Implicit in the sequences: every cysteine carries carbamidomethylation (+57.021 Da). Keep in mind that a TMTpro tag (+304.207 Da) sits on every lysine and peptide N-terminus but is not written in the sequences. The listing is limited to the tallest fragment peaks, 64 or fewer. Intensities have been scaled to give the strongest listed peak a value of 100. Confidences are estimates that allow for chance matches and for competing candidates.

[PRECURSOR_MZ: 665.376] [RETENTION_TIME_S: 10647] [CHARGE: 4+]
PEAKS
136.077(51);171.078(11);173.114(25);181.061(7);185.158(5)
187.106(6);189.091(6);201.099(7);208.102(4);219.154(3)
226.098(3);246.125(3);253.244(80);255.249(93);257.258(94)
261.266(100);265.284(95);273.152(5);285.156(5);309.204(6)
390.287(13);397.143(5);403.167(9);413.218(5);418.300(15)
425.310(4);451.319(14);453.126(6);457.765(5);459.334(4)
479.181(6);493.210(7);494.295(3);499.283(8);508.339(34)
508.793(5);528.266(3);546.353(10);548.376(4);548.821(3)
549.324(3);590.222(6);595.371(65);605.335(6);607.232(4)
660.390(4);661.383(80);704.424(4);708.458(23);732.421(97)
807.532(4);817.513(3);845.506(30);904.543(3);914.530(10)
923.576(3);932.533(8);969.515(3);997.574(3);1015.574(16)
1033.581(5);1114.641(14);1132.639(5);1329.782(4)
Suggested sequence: IQDALSTVLQYAEDVLSGK (near certain, 99%)
Mods: only the fixed ones
Formula: C106[13C]14H198N24[15N]4O38
Explained intensity: 42%
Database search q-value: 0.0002
From protein: Eukaryotic translation initiation factor 3 subunit F (Eif3f, A0A8C2LP68)
Location: 284-302
Taxon: Cricetulus griseus
Measured neutral mass: 2657.475 Da
Labelled peaks: 136.077 [Imm-Y], 418.300 [b1], 451.319 [y1], 508.339 [y2], 546.353 [b2], 595.371 [y3], 661.383 [b3], 704.424 [a4], 708.458 [y4], 732.421 [b4], 807.532 [y5], 817.513 [a5], 845.506 [b5], 904.543 [y6-H2O], 914.530 [b6-H2O], 932.533 [b6], 1015.574 [b7-H2O], 1033.581 [b7], 1114.641 [b8-H2O], 1132.639 [b8]

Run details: Sample from Cricetulus griseus. Recorded for this sample: run type: fraction series; strain: CHO-K1 GS; material: cells; extract: tryptic peptides, high pH reversed-phase fraction; fraction: fraction 4. Proteins were digested with trypsin. The experiment used timsTOF Pro as its mass spectrometer.